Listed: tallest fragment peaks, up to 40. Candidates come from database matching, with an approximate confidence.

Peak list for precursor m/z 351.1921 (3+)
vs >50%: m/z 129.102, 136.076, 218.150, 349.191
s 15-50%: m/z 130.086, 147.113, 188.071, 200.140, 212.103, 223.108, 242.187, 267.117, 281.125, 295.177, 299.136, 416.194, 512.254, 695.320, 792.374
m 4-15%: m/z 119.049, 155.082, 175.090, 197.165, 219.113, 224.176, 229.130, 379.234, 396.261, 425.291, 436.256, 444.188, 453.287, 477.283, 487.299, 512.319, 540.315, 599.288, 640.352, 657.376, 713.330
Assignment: KLPGGSYMAK 0.99
Modified residues: none
Theoretical neutral mass: 1050.5532 Da
Mass error: +1.2 ppm
Bonds covered: 8 of 9
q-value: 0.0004
Protein match: HLA class II histocompatibility antigen, DR beta 5 chain (HLA-DRB5, Q30154)
Protein's organism: Homo sapiens
Order not fixed by the main ion series: K1-L2
Labelled peaks: 129.102 y(1)-H2O, 130.086 y(1)-NH3, 136.076 Y immonium, 147.113 y(1), 155.082 internal PG, 200.140 y(2)-H2O, 212.103 internal PGG, 218.150 y(2), 224.176 b(2)-H2O, 242.187 b(2), 299.136 internal PGGS, 349.191 y(3), 379.234 b(4)-NH3, 396.261 b(4), 425.291 a(5), 436.256 b(5)-NH3, 453.287 b(5), 512.254 y(4), 512.319 a(6), 540.315 b(6), 599.288 y(5), 695.320 y(7)-H2O, 713.330 y(7), 792.374 y(8)-H2O

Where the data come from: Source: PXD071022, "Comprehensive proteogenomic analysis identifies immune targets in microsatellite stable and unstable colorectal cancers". The sample comes from Homo sapiens. Sample details: material: primary tumor tissue (colon); clinical group: colorectal adenocarcinoma; extract: HLA class I peptides (W6/32 immunoprecipitation). Keep in mind that nobody digested this sample with a protease before measuring it. Acquired on Orbitrap Ascend.